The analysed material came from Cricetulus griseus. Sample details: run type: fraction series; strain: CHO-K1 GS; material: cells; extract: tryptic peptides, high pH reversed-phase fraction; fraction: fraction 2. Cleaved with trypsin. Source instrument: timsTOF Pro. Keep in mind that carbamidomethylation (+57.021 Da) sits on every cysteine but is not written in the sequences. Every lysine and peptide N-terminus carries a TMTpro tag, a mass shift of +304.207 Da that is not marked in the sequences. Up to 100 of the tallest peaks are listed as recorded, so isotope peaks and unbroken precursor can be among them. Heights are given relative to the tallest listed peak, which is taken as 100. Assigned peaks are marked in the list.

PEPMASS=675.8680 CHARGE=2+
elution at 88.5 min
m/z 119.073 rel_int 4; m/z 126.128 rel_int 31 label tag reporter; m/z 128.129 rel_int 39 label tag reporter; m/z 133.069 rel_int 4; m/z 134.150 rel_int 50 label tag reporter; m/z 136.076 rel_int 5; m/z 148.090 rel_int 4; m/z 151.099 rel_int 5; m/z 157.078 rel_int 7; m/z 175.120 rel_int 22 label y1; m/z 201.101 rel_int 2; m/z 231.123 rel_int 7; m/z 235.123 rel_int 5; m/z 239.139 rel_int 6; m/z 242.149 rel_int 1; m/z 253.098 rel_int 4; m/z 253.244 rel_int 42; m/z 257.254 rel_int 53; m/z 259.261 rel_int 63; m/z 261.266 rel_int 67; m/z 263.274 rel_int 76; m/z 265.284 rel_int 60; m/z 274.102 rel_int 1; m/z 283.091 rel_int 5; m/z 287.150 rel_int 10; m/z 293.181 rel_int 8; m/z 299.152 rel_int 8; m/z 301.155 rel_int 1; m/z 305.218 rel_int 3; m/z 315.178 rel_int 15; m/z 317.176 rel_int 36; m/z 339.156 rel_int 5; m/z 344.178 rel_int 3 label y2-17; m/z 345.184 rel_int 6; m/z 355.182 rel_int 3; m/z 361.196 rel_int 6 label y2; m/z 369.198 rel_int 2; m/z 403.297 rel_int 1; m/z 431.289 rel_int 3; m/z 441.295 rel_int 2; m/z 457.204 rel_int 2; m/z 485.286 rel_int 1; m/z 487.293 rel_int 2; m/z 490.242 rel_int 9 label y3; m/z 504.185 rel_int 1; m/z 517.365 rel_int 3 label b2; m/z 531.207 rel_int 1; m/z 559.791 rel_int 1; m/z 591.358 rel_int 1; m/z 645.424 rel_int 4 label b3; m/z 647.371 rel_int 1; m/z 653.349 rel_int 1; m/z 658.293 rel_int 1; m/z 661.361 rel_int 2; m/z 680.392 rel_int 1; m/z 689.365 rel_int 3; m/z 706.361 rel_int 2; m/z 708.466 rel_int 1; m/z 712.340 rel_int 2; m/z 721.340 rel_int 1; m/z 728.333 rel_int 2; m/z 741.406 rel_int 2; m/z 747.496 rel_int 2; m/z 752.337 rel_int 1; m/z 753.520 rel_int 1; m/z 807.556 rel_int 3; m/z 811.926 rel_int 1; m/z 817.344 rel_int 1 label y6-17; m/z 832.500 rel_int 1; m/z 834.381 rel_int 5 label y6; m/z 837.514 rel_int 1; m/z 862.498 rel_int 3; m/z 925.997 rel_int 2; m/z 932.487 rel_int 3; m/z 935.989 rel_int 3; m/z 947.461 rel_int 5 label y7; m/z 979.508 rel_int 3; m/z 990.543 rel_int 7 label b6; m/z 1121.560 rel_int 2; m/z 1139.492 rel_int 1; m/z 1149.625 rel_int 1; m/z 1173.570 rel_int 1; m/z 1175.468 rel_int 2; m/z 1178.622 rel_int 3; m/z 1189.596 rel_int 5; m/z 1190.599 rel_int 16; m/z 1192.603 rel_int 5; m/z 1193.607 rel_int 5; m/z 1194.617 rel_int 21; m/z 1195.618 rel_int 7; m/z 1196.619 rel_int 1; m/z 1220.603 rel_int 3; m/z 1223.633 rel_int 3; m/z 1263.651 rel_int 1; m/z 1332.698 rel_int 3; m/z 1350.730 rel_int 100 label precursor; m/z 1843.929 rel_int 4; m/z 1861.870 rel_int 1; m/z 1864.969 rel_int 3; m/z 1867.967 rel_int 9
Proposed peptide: VIQTDEWR
Certainty: high
Modifications: only the fixed ones; Chemical formula: C54[13C]7H96N14[15N]2O18; Precursor error: -3.7 ppm; Matched intensity: 30%; Bond coverage: 6 of 7; Residues the ladder does not order: T4-D5